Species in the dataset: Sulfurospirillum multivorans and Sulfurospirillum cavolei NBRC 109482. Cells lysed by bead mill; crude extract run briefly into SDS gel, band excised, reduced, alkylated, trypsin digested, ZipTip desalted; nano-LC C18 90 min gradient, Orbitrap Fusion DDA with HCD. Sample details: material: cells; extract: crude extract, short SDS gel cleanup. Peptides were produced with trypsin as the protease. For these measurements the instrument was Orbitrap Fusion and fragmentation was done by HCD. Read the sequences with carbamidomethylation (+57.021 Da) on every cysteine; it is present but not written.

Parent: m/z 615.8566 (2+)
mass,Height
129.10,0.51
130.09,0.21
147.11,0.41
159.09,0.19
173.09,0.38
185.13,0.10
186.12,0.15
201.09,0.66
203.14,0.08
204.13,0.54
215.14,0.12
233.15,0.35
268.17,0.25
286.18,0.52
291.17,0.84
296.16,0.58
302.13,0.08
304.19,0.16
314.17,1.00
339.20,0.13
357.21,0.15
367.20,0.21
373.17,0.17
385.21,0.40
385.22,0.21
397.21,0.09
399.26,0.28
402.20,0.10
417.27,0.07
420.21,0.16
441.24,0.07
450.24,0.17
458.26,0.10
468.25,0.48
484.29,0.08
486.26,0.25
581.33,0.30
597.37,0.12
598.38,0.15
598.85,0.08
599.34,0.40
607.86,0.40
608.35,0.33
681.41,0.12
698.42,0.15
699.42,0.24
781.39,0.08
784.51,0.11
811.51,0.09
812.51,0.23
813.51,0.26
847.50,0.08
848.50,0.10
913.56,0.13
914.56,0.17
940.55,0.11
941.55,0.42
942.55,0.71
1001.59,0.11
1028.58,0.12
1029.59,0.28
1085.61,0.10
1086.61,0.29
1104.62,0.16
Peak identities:
- 147.11: y1 +K
- 204.13: y2 +G
- 291.17: y3 +S
- 420.21: y4 +E
- 385.22: b3 +RLD
- 484.29: b4 +V
- 597.37: b5 +L
- 698.42: b6 +T
- 811.51: b7 +L
- 940.55: b8 +E
- 129.10: y1-H2O
- 130.09: y1-NH3
- 186.12: y2-H2O
- 402.20: y4-H2O
Candidates, best first: {"RLDVLTLESGK": "high"}
Modifications: none; Chemical formula: C53H95N15O18; Theoretical neutral mass: 1229.6980 Da; Error: +0.6 ppm; Share of listed intensity explained: 23%; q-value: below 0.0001; Protein match: Hydrogenase-4 component A, iron-sulfur cluster containing subunit (hyfA, A0AA86ANB0); Residues: 39-49; Species: Sulfurospirillum multivorans; Neutral mass: 1229.699 Da